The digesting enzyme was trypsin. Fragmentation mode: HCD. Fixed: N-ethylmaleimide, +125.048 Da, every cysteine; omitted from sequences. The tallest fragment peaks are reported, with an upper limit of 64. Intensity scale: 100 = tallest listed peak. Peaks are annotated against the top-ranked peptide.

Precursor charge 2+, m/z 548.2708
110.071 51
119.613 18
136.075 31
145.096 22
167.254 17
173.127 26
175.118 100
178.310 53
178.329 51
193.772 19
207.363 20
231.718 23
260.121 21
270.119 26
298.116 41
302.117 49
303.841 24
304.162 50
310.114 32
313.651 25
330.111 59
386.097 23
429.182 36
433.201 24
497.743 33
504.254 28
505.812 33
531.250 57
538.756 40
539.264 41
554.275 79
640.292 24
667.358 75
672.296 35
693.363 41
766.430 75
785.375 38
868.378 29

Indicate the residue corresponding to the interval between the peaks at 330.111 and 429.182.
For a gap of 99.071, the match is valine (V), with residue mass 99.068.

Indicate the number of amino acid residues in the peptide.
8 amino acid residues.

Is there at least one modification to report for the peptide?
No, nothing to report.

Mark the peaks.
y1 175.118
y4 554.275
y6 766.430
y5 667.358
b2 330.111
H immonium 110.071
a2 302.117
precursor-H2O 2+ 539.264
b3 429.182
y7 2+ 497.743

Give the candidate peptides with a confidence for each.
TCVLNHQR
Posterior probability: 98%
Other candidates: none close

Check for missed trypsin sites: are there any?
None.